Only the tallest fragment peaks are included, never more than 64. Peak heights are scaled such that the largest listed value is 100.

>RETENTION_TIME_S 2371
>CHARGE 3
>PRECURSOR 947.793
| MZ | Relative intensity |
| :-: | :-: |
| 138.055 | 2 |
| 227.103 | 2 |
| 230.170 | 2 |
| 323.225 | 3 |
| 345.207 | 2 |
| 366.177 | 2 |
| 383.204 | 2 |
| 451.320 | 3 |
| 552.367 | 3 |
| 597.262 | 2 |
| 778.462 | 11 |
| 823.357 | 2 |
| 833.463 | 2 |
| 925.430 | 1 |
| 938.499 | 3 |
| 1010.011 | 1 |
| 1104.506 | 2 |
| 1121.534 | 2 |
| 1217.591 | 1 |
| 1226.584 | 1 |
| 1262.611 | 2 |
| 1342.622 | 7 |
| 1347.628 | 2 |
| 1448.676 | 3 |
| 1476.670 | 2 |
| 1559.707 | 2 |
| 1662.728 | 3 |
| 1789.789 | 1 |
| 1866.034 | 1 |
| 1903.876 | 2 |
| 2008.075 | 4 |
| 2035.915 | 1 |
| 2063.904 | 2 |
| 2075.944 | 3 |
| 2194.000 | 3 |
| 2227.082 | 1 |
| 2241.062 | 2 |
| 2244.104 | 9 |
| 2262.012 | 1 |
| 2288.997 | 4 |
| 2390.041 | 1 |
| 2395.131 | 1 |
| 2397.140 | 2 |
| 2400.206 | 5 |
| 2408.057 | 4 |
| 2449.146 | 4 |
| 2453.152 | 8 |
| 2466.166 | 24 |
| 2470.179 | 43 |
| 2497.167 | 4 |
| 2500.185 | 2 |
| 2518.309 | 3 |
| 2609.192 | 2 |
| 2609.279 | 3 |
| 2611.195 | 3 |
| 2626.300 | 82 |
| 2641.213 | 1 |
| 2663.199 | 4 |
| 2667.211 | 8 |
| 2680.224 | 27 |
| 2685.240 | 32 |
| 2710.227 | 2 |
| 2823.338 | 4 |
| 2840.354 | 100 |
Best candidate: [+42.0106]-GDPERPEAARPEEGEQLC[+57.0215]PETK[+304.2071]
Confidence in the match: probable
Modifications: acetylation on the N-terminus, carbamidomethylation on C18 and a TMTpro tag on K22
Formula: C112[13C]7H190N32[15N]2O44S
Backbone bonds with an ion: 10 of 21
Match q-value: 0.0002
Stretches of unproven order: G1-R5, P6-E7, A8-R10, P11-E12, G14-E15, Q16-L17, P19-E20
Matched peaks: y1 = 451.320 | y2 = 552.367 | b5 = 597.262 | y4 = 778.462 | b7 = 823.357 | y5 = 938.499 | y15^2+ = 1010.011 | b10-17 = 1104.506 | b10 = 1121.534 | b12 = 1347.628 | a13 = 1448.676 | b13 = 1476.670 | b15 = 1662.728 | b17 = 1903.876 | a18 = 2035.915 | b18 = 2063.904 | y17-18 = 2227.082 | y20-18 = 2609.279

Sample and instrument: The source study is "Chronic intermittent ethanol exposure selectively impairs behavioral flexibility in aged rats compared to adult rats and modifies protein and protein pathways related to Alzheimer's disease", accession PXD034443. Sample species: Rattus norvegicus. Sample conditions: material: hippocampus; time: young adult (8 weeks old at start); tmt mix: ethanol gavage and water gavage rats; fraction: 22. The proteins had been digested by trypsin. Acquisition was done on Q Exactive HF.